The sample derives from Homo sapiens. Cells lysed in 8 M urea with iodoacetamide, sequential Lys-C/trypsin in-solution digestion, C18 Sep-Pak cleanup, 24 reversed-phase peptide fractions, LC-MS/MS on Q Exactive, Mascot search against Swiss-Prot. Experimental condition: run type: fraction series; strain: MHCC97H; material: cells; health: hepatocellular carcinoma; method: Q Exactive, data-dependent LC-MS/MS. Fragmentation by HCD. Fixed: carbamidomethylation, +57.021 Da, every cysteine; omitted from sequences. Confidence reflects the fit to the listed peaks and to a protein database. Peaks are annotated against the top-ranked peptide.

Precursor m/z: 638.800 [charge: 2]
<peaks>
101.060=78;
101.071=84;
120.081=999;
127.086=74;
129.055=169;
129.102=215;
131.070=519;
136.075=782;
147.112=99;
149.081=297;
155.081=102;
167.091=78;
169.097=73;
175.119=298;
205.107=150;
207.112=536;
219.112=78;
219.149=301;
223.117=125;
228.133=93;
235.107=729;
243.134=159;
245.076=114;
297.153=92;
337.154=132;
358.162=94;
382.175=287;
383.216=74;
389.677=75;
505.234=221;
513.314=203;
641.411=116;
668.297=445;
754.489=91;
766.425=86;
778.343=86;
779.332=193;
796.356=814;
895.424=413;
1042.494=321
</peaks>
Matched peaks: [(175.119, "y1 +R"), (505.234, "y4 +SNE"), (668.297, "y5 +Y"), (796.356, "y6 +Q"), (895.424, "y7 +V"), (1042.494, "y8 +F"), (235.107, "b2 +YA"), (382.175, "b3 +F"), (778.343, "y6-H2O"), (779.332, "y6-NH3"), (389.677, "y6-H2O 2+"), (207.112, "a2"), (219.112, "int AF"), (228.133, "int VQ"), (101.071, "imm. Q"), (120.081, "imm. F"), (136.075, "imm. Y")]
Shortlist:
* YAFVQYSNER (99%)
Protein's organism: Homo sapiens; Neutral mass: 1275.585 Da